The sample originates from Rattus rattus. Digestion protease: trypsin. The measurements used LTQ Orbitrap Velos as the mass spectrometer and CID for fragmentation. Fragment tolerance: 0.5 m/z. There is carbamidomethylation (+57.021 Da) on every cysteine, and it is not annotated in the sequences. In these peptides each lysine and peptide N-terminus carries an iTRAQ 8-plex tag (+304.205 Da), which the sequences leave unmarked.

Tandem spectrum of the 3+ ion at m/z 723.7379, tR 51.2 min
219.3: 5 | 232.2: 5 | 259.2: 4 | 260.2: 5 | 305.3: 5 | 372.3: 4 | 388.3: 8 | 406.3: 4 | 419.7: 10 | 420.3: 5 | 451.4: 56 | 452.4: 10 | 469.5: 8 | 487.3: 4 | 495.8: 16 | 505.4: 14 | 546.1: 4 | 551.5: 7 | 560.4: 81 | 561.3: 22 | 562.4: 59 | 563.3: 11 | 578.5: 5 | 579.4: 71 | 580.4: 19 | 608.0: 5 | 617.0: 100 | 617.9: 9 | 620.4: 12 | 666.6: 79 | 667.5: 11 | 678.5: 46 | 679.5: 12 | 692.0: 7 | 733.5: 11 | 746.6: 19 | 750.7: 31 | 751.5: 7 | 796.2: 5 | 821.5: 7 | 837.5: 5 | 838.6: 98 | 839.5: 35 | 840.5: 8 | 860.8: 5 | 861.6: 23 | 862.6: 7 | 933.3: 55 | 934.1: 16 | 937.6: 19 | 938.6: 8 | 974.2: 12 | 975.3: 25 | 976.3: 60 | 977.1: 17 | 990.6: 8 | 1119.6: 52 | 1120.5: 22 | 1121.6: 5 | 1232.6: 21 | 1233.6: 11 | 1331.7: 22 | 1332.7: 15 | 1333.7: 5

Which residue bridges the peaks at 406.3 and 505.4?
Difference 99.1, in line with valine (V) (residue mass 99.1).

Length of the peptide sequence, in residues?
The peptide is 13 residues long.

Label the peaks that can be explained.
- 451.4: y1
- 579.4: y2
- 678.5: y3
- 838.6: y4
- 419.7: y4++
- 937.6: y5
- 469.5: y5++
- 406.3: b1
- 505.4: b2
- 620.4: b3
- 733.5: b4
- 861.6: b5
- 990.6: b6
- 495.8: b6++
- 1119.6: b7
- 560.4: b7++
- 1232.6: b8
- 617.0: b8++
- 1331.7: b9
- 666.6: b9++
- 746.6: b10++
- 796.2: b11++
- 562.4: y2-NH3
- 821.5: y4-NH3
- 551.5: b7-H2O++
- 608.0: b8-H2O++
- 452.4: y1 M+1
- 563.3: y2-NH3 M+1
- 580.4: y2 M+1
- 679.5: y3 M+1
- 839.5: y4 M+1
- 862.6: b5 M+1
- 938.6: y5 M+1
- 1120.5: b7 M+1
- 1233.6: b8 M+1
- 1332.7: b9 M+1

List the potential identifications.
1. TVDLQEELVCVQK	confident, 99%

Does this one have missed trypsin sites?
It has none.

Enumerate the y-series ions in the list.
y1, y2, y3, y4 and y5.